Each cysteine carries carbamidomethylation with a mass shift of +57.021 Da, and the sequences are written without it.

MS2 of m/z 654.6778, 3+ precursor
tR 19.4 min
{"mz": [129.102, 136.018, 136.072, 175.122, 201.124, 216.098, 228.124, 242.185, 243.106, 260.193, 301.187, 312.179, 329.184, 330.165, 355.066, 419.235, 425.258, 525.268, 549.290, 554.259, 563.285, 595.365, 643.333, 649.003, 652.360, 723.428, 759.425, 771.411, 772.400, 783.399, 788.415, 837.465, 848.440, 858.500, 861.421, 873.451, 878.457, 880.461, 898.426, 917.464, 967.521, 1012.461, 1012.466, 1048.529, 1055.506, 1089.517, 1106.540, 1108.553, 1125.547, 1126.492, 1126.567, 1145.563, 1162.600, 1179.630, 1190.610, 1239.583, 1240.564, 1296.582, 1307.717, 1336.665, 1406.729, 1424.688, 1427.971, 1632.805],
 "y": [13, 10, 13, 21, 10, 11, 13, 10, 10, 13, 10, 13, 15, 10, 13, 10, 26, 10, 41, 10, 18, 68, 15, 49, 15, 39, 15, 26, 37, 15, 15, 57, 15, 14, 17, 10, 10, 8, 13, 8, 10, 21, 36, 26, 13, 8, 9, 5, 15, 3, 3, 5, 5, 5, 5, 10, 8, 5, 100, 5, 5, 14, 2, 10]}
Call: KLCHLMDNINQGLLHR (prob. 0.99)
PTMs: only the fixed ones
Elemental formula: C83H140N28O23S2
Calculated monoisotopic mass: 1961.0088 Da
Precursor error: +1.4 ppm
Fragment ions:
mz,ion
175.122,y1
312.179,y2
425.258,y3
595.365,y5
723.428,y6
837.465,y7
419.235,y7++
1179.630,y10
917.464,y15++
242.185,b2
652.360,b5
783.399,b6
898.426,b7
1012.466,b8
1125.547,b9
563.285,b9++
1239.583,b10
1424.688,b12
1162.600,y10-NH3
1406.729,y12-NH3
772.400,y13-NH3++
1632.805,b14-H2O
649.003,prec-NH3+++
243.106,internal NQ

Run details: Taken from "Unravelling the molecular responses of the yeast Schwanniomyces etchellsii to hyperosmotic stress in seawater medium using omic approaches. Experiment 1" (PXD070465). Conditions of this sample: organism: Schwanniomyces etchellsii; strain: CECT 11406; material: yeast cells. Protease for the digest: trypsin. MS/MS acquired on TripleTOF 6600+.